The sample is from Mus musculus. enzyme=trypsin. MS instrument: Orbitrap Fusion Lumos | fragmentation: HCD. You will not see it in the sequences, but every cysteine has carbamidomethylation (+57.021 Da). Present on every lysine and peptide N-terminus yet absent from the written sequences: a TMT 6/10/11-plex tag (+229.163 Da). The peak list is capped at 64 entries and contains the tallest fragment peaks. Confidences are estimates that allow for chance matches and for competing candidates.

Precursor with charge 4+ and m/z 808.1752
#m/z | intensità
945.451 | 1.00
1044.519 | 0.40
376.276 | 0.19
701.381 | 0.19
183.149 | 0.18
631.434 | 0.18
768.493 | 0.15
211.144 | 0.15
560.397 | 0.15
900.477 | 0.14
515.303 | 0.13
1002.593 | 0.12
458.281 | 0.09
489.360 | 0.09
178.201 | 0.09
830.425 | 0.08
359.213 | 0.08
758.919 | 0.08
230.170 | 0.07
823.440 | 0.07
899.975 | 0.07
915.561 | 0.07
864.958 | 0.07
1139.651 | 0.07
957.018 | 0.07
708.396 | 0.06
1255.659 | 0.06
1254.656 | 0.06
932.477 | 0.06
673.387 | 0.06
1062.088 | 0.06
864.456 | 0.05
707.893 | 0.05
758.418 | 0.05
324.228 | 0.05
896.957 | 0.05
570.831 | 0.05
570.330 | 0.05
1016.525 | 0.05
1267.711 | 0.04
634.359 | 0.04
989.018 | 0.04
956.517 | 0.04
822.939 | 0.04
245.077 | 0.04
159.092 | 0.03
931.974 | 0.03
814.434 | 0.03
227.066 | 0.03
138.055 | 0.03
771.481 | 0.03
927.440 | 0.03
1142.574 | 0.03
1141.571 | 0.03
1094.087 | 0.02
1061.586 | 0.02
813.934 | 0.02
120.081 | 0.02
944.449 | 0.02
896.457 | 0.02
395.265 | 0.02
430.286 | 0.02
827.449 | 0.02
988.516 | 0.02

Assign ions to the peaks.
376.28 -> y1 +K, 489.36 -> y2 +I, 560.40 -> y3 +A, 631.43 -> y4 +A, 768.49 -> y5 +H, 915.56 -> y6 +F, 1002.59 -> y7 +S, 1139.65 -> y8 +H, 570.33 -> y8^2+, 1267.71 -> y10 +GA, 634.36 -> y10^2+, 707.89 -> y11^2+ +F, 758.42 -> y12^2+ +T, 822.94 -> y13^2+ +E, 896.46 -> y14^2+ +M(+15.99), 931.97 -> y15^2+ +A, 988.52 -> y16^2+ +I, 359.21 -> b1 +E, 458.28 -> b2 +V, 515.30 -> b3 +G, 701.38 -> b4 +W, 830.43 -> b5 +E, 945.45 -> b6 +D, 1044.52 -> b7 +V, 1141.57 -> b8 +P, 1254.66 -> b9 +I, 813.93 -> y13-H2O^2+, 864.46 -> y14-CH4SO^2+, 899.98 -> y15-CH4SO^2+, 956.52 -> y16-CH4SO^2+, 927.44 -> b6-H2O, 430.29 -> a2, 673.39 -> a4, 1016.53 -> a7, 183.15 -> internal PI-CO, 211.14 -> internal PI, 227.07 -> internal ED-H2O, 245.08 -> internal ED, 324.23 -> internal PII, 395.27 -> internal PIIA, 120.08 -> imm F, 159.09 -> imm W, 230.17 -> cleaved tag, 570.83 -> y8^2+ iso1, 708.40 -> y11^2+ iso1, 758.92 -> y12^2+ iso1, 814.43 -> y13-H2O^2+ iso1, 823.44 -> y13^2+ iso1, 864.96 -> y14-CH4SO^2+ iso1, 900.48 -> y15-CH4SO^2+ iso1, 932.48 -> y15^2+ iso1, 957.02 -> y16-CH4SO^2+ iso1, 989.02 -> y16^2+ iso1, 1142.57 -> b8 iso1, 1255.66 -> b9 iso1

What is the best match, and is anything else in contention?
#1 EVGWEDVPIIAM(+15.99)ETFGAHSFHAAIK (99%)